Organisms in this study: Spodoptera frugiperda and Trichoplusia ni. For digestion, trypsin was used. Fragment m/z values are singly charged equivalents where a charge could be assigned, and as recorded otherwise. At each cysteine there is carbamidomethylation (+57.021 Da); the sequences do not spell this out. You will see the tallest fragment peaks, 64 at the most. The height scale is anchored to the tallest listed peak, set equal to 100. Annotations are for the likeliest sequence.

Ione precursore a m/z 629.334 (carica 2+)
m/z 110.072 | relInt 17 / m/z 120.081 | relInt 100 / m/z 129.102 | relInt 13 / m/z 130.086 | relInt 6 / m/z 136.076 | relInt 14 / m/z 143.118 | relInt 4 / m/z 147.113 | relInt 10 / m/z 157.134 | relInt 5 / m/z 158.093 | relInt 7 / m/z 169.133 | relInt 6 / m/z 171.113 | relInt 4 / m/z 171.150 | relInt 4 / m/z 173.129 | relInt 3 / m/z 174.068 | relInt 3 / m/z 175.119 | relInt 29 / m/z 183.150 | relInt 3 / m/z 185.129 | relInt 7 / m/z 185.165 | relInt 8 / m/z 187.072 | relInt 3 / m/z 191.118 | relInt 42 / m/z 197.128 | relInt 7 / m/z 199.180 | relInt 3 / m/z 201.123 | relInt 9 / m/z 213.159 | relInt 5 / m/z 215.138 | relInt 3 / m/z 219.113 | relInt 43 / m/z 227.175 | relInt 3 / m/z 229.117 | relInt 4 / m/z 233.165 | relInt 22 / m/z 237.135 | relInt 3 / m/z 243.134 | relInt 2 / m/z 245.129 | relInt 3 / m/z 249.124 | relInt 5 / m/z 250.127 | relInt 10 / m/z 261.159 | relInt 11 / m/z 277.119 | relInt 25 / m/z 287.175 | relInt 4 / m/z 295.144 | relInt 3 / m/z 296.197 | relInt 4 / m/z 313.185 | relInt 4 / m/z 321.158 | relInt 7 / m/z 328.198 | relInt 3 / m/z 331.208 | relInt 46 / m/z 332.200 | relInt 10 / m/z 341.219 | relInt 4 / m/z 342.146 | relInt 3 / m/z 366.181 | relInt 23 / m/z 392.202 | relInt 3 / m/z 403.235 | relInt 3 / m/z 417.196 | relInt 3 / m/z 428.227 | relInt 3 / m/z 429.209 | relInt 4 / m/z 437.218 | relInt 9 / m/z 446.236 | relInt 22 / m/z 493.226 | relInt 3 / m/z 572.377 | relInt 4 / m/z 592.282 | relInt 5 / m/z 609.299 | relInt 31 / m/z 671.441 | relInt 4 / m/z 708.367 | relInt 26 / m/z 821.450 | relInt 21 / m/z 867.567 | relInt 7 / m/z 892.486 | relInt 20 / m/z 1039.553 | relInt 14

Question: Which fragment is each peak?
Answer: [(175.119, "y(1)+"), (331.208, "y(3)+"), (446.236, "y(4)+"), (609.299, "y(5)+"), (708.367, "y(6)+"), (821.450, "y(7)+"), (892.486, "y(8)+"), (1039.553, "y(9)+"), (219.113, "b(2)+"), (366.181, "b(3)+"), (437.218, "b(4)+"), (158.093, "y(1)-NH3+"), (428.227, "y(4)-H2O+"), (429.209, "y(4)-NH3+"), (191.118, "a(2)+"), (157.134, "internal-AL-CO"), (185.129, "internal-AL"), (185.165, "internal-LV-CO"), (213.159, "internal-LV"), (295.144, "internal-FF"), (120.081, "imm F"), (136.076, "imm Y")]

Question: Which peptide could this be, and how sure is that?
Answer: AFFALVYN(deam)GVR (98%)

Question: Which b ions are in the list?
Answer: b2, b3 and b4.

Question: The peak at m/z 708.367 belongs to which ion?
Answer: At m/z 708.367 the ion is y(6)+, which denotes the last 6 residues (VYNGVR), charge 1+.